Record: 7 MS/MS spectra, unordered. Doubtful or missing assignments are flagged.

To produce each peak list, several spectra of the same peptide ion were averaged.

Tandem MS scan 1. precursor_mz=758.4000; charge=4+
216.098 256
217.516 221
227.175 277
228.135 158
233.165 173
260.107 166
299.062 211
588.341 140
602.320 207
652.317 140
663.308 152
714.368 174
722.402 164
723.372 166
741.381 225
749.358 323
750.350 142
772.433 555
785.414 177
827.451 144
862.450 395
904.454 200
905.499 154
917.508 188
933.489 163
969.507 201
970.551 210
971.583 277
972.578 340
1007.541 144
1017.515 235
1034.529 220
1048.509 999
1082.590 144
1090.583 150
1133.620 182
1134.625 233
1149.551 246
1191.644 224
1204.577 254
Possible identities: {"AIAEAVADYIPDGSTIFITIGTTVEHVAR": "uncertain"}
Ion assignments:
ion	m/z
b10	1017.515
b8	741.381
y9	969.507
b9	904.454
b8-H2O	723.372
y13++	722.402
y10	1082.590
y19++	1007.541

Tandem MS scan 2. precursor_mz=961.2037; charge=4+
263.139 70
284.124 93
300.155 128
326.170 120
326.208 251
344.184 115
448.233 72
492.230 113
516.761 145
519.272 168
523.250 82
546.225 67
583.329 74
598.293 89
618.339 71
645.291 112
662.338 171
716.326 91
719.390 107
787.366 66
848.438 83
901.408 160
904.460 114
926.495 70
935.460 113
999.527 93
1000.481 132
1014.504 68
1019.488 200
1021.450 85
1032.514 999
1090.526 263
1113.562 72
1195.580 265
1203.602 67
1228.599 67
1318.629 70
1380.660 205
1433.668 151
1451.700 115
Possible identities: {"AEVMDVANAVLDGTDAVM(ox)LSAETAAGQYPSETVAAMAR": "secure"}
PTMs: oxidation on M18
Protein: Pyruvate kinase II (pykA, P21599)
Location: 299-336
Ion assignments:
ion	m/z
y10	1032.514
y11	1195.580
y13	1380.660
y5	519.272
b9	901.408
y10++	516.761
b10	1000.481
b3	300.155
y14	1451.700
y9	935.460
b6	645.291
y7	719.390
b7	716.326
y11++	598.293
y8	848.438
y4	448.233
b11	1113.562
y6	618.339
y10-H2O	1014.504
b12	1228.599
b5	546.225

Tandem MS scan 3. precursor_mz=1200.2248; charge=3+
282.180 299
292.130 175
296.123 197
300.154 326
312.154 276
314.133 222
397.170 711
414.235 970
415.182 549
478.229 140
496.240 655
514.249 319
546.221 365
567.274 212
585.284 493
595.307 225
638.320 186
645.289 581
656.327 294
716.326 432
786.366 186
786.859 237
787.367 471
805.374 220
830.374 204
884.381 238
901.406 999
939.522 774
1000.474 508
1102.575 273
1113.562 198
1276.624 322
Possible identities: {"AEVMDVANAVLDGTDAVMLSAETAAGQYPSETVAAM": "probable"}
PTMs: none
Protein: Pyruvate kinase II (pykA, P21599)
Location: 299-334
Ion assignments:
ion	m/z
b9	901.406
b6	645.289
internal-PSET	415.182
b10	1000.474
internal-PSETVA	585.284
y8-H2O	787.367
b7	716.326
b5	546.221
b3	300.154
internal-PSETV	514.249
b9-NH3	884.381
internal-PSE	314.133
y8	805.374
b8	830.374
b11	1113.562
internal-PSE-H2O	296.123
y3	292.130

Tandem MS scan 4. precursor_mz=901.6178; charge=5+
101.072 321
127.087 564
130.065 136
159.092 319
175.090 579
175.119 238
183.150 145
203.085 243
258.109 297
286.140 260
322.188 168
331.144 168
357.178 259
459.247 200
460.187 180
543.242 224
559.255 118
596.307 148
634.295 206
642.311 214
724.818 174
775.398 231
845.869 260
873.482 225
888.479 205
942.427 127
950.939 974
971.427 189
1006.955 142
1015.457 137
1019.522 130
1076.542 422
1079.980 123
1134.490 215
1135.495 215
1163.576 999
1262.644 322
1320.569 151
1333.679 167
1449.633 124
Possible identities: {"AMQEVLQQFAHVKDFVWC(cam)QEEPLNQGAWYC(cam)SQHHFR": "probable"}
PTMs: carbamidomethylation on C18 and carbamidomethylation on C30
Protein: 2-oxoglutarate dehydrogenase E1 component (sucA, P0AFG3)
Location: 855-890
Ion assignments:
ion	m/z
y15++	950.939
a2	175.090
Imm-Q	101.072
Imm-W	159.092
internal-QE	258.109
y13++	845.869
internal-QEV	357.178
b2	203.085
y1	175.119
y18-NH3++	1135.495
y8	1134.490
b11++	642.311
y15+++	634.295
y3	459.247
y7	971.427
b4	460.187
y11++	724.818
b3	331.144
y2	322.188
y9	1320.569
y4	596.307
y16-NH3++	1006.955
y16++	1015.457
y15-NH3++	942.427
y17++	1079.980
b5	559.255

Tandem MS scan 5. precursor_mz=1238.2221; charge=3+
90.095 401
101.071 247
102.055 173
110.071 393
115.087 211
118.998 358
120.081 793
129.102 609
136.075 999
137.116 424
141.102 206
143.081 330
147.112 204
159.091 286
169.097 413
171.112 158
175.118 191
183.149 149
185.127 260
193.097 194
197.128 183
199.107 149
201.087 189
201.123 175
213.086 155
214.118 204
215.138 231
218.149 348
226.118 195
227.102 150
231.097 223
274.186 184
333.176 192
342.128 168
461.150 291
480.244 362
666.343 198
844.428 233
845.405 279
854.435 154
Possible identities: {"AAAEGEMKGVLGYTEDDVVSTDFN(deam)GEVC(cam)TSVFDAK": "uncertain"}
Ion assignments:
ion	m/z
Imm-Y	136.075
Imm-F	120.081
y1-H2O	129.102
y4	480.244
y2	218.149
b2	143.081
internal-TEDD	461.150
a2	115.087
b3	214.118
y1	147.112
y6	666.343
y3	333.176
y2-NH3	201.123
Imm-E	102.055

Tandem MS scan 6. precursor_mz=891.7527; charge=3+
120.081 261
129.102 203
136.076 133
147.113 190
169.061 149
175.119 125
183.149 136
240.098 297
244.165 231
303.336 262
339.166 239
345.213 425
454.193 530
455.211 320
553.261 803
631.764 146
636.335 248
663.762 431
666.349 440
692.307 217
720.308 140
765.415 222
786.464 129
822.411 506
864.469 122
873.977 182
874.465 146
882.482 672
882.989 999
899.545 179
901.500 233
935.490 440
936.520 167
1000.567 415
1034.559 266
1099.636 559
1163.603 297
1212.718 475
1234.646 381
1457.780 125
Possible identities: {"ANSGHPGAPM(ox)GM(ox)ADIAEVLWNDFLK": "probable"}
PTMs: oxidation on M10 and oxidation on M12
Protein: Transketolase 2 (tktB, P33570)
Location: 21-45
Ion assignments:
ion	m/z
y6	822.411
y7	935.490
b14++	663.762
y10	1234.646
y9	1163.603
y8	1034.559
Imm-F	120.081
y5	636.335
b8	692.307
y1-H2O	129.102
y1	147.113
b2-NH3	169.061
b15++	720.308

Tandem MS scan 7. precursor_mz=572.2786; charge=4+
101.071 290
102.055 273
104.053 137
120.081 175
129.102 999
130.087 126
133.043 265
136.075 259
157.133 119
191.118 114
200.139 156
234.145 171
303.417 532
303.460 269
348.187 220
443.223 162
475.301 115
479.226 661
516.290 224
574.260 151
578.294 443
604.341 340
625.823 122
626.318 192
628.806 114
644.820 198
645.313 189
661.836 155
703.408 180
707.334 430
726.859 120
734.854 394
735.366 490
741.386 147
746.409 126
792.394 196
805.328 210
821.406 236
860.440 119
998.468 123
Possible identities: {"AKQDMAC(cam)LLKEYQEVMNSK": "secure"}
PTMs: carbamidomethylation on C7
Ion assignments:
ion	m/z
y1-H2O	129.102
y4	479.226
y5	578.294
y6	707.334
Imm-Q	101.071
Imm-E	102.055
Imm-C(cam)	133.043
Imm-Y	136.075
y13++	821.406
y3	348.187
b7	805.328
b11++	644.820
b6	645.313
y2	234.145
b4	443.223
b2	200.139
b5	574.260
y12++	741.386
Imm-M	104.053
y1-NH3	130.087
y8	998.468

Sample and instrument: Organism of origin: Escherichia coli. MS2 fragmentation method: HCD.